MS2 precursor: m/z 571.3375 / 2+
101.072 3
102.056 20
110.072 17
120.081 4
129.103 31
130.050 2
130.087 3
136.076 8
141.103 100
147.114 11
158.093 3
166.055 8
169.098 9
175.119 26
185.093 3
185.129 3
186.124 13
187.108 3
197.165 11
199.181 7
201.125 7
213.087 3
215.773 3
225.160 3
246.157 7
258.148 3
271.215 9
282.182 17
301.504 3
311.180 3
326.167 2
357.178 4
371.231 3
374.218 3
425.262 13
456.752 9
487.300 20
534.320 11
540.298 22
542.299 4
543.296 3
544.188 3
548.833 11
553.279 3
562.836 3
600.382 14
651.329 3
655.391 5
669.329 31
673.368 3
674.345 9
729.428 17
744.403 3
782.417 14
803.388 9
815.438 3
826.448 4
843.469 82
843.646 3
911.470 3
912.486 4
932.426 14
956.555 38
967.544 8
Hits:
1) K[Carbamidomethyl]LNEILQAR (confidence 0.80)
2) [Carbamidomethyl]-KLNEILQAR (confidence 0.10)
Neutral mass: 1140.660 Da
Matched peaks under the best match: 175.12 y1; 246.16 y2; 374.22 y3; 487.30 y4; 600.38 y5; 729.43 y6; 843.47 y7; 956.56 y8; 542.30 b4; 158.09 y1-NH3; 826.45 y7-NH3; 282.18 b2-NH3; 271.22 a2; 357.18 int. LNE; 101.07 immonium Q; 102.06 immonium E

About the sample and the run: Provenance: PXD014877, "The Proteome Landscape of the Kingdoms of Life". Sample details: organism: Gallus gallus; fraction: high-pH fraction 7. Proteins were digested with trypsin. The instrument was Q Exactive, and the fragmentation method was HCD.